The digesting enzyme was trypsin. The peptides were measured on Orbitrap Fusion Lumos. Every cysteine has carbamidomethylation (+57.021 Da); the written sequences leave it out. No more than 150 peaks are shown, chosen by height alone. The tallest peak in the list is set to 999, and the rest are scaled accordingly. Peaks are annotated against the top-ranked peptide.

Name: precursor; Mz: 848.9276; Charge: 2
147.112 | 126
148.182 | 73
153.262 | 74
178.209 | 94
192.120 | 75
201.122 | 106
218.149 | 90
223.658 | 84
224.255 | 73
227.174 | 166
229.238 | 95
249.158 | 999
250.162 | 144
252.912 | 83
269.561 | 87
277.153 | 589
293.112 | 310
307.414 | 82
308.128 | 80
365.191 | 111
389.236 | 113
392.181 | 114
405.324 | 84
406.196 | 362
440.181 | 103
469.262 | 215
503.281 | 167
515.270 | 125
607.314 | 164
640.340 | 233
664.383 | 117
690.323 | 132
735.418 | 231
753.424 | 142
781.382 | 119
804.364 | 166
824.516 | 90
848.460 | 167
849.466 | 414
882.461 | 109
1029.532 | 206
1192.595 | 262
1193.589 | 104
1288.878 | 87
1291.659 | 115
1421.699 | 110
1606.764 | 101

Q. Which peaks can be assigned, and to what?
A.
147.112,y1 +K
389.236,y3 +IE
503.281,y4 +N
640.340,y5 +H
753.424,y6 +L
882.461,y7 +E
1029.532,y8 +F
515.270,y8²⁺
1192.595,y9 +Y
1291.659,y10 +V
277.153,b2 +LY
406.196,b3 +E
1421.699,b11
735.418,y6-H2O
249.158,a2
293.112,int. YE
365.191,int. LHN
392.181,int. YEV
440.181,int. YFE
250.162,a2+i
1193.589,y9+i

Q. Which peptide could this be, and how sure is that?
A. LYEVYFELHNIEK
Reliability: very high
Competing matches: none

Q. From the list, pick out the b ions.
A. b2, b3 and b11.

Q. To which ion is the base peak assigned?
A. That peak, m/z 249.158, is a2: the first 2 residues (LY), charge 1+, minus CO.